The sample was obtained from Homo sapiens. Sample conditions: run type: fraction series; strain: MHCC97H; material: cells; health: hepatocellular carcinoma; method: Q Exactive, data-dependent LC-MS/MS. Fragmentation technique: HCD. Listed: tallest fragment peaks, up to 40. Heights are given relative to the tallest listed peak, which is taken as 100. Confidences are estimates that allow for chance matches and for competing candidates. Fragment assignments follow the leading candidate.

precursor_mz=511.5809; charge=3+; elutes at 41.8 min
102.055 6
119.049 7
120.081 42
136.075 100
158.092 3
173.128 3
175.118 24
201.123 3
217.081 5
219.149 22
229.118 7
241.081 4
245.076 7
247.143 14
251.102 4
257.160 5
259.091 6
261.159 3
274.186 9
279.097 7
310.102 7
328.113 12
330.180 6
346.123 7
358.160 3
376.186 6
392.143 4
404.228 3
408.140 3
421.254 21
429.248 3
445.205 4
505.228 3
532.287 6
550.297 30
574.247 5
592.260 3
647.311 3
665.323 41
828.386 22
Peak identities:
m/z 175.118: y1
m/z 274.186: y2
m/z 421.254: y3
m/z 550.297: y4
m/z 665.323: y5
m/z 828.386: y6
m/z 247.143: b2
m/z 376.186: b3
m/z 505.228: b4
m/z 592.260: b5
m/z 158.092: y1-17
m/z 257.160: y2-17
m/z 404.228: y3-17
m/z 532.287: y4-18
m/z 647.311: y5-18
m/z 574.247: b5-18
m/z 219.149: a2
m/z 173.128: SI-28 internal
m/z 201.123: SI internal
m/z 217.081: ES internal
m/z 229.118: VE internal
m/z 241.081: EE-18 internal
m/z 245.076: DE internal
m/z 251.102: YD-28 internal
m/z 259.091: EE internal
m/z 279.097: YD internal
m/z 328.113: EES-18 internal
m/z 346.123: EES internal
m/z 358.160: VEE internal
m/z 392.143: DEF internal
m/z 408.140: YDE internal
m/z 102.055: imm(E)
m/z 120.081: imm(F)
m/z 136.075: imm(Y)
Proposed peptides:
  FVEESIYDEFVR, 99%
Molecular formula: C71H101N15O23; Calculated mass: 1531.7195 Da; Mass error: +0.9 ppm; Explained intensity: 94%; Measured neutral mass: 1531.721 Da; Stretches of unproven order: F1-V2